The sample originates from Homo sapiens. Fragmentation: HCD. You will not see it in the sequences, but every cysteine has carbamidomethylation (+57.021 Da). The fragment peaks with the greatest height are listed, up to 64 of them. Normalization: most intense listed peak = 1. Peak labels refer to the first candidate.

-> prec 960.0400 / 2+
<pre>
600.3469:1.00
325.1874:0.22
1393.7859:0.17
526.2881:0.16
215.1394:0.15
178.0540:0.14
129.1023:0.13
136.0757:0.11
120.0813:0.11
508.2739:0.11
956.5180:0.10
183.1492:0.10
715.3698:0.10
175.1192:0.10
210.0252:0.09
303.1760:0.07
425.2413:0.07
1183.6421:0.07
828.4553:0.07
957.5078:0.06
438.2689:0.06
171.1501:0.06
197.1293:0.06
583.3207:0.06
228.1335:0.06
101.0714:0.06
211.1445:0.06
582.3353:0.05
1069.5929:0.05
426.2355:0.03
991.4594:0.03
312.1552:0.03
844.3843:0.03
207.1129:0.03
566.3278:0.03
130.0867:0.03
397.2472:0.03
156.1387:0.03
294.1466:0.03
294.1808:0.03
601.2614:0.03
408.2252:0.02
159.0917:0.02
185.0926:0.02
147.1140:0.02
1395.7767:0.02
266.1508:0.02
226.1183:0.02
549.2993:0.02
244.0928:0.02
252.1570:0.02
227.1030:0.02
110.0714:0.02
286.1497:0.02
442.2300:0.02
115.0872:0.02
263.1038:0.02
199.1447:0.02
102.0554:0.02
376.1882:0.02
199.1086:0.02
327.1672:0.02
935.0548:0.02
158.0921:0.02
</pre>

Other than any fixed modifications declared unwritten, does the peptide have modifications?
Yes, it carries cyclisation to pyroglutamate on the N-terminus.

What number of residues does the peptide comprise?
Residues: 17.

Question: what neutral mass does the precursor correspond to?
With 1.00728 as the proton mass, (m/z − 1.00728) × 2 = 1918.065 Da.

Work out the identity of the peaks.
101.0714 imm(Q), 158.0921 y(1)-NH3, 175.1192 y(1), 183.1492 internal PL-CO, 185.0926 internal PS, 197.1293 internal LT-H2O, 199.1086 internal TP, 211.1445 internal PL, 215.1394 internal LT, 228.1335 internal LN, 286.1497 y(2)-NH3, 294.1466 b(3)-H2O, 303.1760 y(2), 312.1552 b(3), 325.1874 internal PLN, 397.2472 a(4), 425.2413 b(4), 426.2355 internal TPLN, 438.2689 internal PLNL, 508.2739 b(5)-H2O, 526.2881 b(5), 566.3278 internal PLNLQ, 582.3353 y(5)-H2O, 583.3207 y(5)-NH3, 600.3469 y(5), 715.3698 y(6), 828.4553 y(7), 956.5180 y(8), 1069.5929 y(9), 1183.6421 y(10), 1393.7859 y(12)

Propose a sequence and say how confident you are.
{"[-17.0265]-QSLLTPLNLQIDPSIQR": "90%"}

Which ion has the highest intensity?
The peak at m/z 600.3469 comes from y(5), that is, the last 5 residues (PSIQR), charge 1+.

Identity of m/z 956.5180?
Identity of m/z 956.5180: y(8) - the last 8 residues (QIDPSIQR), charge 1+.